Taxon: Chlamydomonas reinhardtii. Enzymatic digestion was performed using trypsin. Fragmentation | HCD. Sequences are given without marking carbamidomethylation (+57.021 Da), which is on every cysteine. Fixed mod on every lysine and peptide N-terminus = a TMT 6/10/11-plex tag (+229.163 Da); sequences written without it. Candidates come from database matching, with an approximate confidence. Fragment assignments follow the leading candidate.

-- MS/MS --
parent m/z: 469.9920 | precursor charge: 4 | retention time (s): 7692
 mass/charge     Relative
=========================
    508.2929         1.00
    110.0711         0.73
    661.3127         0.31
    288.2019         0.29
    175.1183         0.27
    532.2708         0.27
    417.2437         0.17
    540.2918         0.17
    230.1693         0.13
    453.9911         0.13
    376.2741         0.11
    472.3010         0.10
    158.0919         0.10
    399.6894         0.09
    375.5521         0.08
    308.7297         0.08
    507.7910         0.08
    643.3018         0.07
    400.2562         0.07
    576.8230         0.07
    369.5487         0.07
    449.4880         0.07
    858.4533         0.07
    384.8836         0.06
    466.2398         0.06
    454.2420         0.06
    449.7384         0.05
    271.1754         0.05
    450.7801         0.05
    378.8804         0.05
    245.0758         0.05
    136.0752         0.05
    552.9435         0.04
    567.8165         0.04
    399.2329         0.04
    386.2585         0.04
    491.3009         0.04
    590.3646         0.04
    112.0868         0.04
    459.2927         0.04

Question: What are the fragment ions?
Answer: 175.1183: y1 +R, 288.2019: y2 +L, 417.2437: y3 +E, 532.2708: y4 +D, 661.3127: y5 +E, 399.6894: y6(2+) +H, 540.2918: b5(2+), 158.0919: y1-NH3, 271.1754: y2-NH3, 399.2329: y3-H2O, 643.3018: y5-H2O, 453.9911: prec-CH4SO(4+), 245.0758: int ED, 110.0711: immonium H, 112.0868: immonium R-NH3, 230.1693: intact tag, 454.2420: prec-CH4SO(4+) isotope

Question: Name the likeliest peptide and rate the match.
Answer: M(ox)KETDHEDELR
Chance of being right: 0.99
Also possible: nothing close